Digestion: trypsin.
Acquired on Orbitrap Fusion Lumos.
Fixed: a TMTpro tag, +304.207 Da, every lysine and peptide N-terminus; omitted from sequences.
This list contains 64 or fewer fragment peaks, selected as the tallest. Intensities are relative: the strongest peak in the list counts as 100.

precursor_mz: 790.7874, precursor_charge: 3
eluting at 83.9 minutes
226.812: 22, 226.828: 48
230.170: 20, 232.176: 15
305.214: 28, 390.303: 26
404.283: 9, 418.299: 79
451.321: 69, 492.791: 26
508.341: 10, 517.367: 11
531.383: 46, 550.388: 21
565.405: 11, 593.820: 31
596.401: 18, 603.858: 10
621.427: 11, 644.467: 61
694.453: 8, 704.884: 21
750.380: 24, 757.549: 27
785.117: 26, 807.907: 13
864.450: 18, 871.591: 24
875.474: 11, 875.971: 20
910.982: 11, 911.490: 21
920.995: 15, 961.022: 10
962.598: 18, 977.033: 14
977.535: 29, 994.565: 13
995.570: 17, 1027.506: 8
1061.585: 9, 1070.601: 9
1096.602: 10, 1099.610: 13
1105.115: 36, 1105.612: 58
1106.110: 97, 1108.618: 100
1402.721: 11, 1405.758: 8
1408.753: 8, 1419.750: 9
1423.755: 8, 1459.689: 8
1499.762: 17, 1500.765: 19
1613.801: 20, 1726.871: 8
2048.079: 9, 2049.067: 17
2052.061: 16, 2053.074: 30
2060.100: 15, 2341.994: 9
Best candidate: ILLINPTDSDAVGNAVK plus a sodium ion in place of a proton (+21.982 Da), site not determined
Match probability: 0.90
Neutral mass: 2369.340 Da
Fragment matches: 451.32 is y1, 550.39 is y2, 621.43 is y3, 962.60 is y7, 1099.61 is y8, 593.82 is y9 2+, 1402.72 is y11, 1499.76 is y12, 750.38 is y12 2+, 1613.80 is y13, 1726.87 is y14, 977.03 is y16 2+, 418.30 is b1, 531.38 is b2, 644.47 is b3, 757.55 is b4, 871.59 is b5, 1408.75 is b10, 911.49 is y15-H2O 2+, 390.30 is a1, 785.12 is precursor-NH3 3+, 305.21 is intact tag, 977.54 is y16 2+ iso1, 1500.77 is y12 iso1